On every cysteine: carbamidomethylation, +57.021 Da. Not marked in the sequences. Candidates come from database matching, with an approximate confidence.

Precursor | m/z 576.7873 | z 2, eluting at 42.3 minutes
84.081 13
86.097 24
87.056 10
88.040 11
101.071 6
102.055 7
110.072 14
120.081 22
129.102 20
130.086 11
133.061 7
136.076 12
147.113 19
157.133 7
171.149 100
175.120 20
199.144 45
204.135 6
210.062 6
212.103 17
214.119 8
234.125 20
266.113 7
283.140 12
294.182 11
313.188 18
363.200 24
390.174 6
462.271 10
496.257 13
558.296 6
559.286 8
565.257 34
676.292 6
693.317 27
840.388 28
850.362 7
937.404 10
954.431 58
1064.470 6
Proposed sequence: VVNFQSDTSR [0.99]
Monoisotopic mass: 1151.5571 Da; Intensity explained: 61%; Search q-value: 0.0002; Taxon: Caenorhabditis elegans
Identified fragments:
- 175.120: y1+
- 363.200: y3+
- 565.257: y5+
- 693.317: y6+
- 840.388: y7+
- 954.431: y8+
- 199.144: b2+
- 313.188: b3+
- 676.292: y6-NH3+
- 937.404: y8-NH3+
- 171.149: a2+
- 214.119: VN internal
- 87.056: imm(N)
- 88.040: imm(D)
- 101.071: imm(Q)
- 120.081: imm(F)

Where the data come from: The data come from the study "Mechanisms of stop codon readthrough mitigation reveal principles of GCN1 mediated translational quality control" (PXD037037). The study's record names Caenorhabditis elegans and Homo sapiens. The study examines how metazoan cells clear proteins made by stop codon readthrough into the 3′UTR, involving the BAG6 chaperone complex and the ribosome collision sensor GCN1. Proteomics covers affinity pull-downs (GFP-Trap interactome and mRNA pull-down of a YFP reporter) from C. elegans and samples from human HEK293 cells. The protease used was trypsin. The instrument in this experiment was Q Exactive HF; ions were fragmented by HCD.